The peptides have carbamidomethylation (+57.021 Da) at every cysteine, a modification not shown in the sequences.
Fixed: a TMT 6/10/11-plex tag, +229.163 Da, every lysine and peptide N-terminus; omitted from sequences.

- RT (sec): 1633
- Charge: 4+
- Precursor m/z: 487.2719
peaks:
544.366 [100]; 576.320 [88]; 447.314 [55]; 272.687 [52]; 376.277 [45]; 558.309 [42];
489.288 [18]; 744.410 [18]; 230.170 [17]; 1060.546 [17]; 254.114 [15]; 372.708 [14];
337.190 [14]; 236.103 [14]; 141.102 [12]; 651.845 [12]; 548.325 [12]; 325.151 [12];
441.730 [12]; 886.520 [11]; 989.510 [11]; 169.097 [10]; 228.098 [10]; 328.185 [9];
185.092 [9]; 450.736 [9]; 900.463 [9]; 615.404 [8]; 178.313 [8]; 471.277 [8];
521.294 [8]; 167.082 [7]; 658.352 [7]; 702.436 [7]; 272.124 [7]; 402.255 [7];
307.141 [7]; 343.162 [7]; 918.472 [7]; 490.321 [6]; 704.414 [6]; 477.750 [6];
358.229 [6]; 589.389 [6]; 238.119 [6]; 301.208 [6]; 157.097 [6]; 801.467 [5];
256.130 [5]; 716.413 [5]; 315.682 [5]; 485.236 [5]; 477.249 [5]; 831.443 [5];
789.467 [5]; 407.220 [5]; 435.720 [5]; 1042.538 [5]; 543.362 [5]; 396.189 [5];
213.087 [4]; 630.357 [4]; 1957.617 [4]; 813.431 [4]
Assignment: ATSSPASSAAPSSAPAK
Reliability: 99%
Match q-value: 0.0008
Precursor neutral mass: 1945.058 Da
Peak labels: 141.102 [int PA-28]; 157.097 [int SP-28]; 167.082 [int SP-18]; 169.097 [int PA]; 185.092 [int SP]; 230.170 [intact tag]; 238.119 [int SPA-18]; 254.114 [int SSP-18]; 256.130 [int SPA]; 272.124 [int SSP]; 272.687 [y3^2]; 301.208 [b1]; 343.162 [int SSPA]; 376.277 [y1]; 402.255 [b2]; 447.314 [y2]; 471.277 [b3-18]; 485.236 [int PASSAA]; 489.288 [b3]; 544.366 [y3]; 548.325 [a4]; 576.320 [b4]; 615.404 [y4]; 702.436 [y5]; 716.413 [a6]; 744.410 [b6]; 789.467 [y6]; 813.431 [b7-18]; 831.443 [b7]; 886.520 [y7]; 900.463 [b8-18]; 918.472 [b8]; 989.510 [b9]; 1042.538 [b10-18]; 1060.546 [b10]

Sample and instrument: Sample source (organism): Arabidopsis thaliana. Experimental condition: strain: Col-4; material: seedlings; genotype: wild type; medium: half-strength Murashige and Skoog, 1% sucrose, agar; fraction: 5. The sample was digested using trypsin. Mass spectrometer: Orbitrap Fusion Lumos. Fragmentation method: HCD.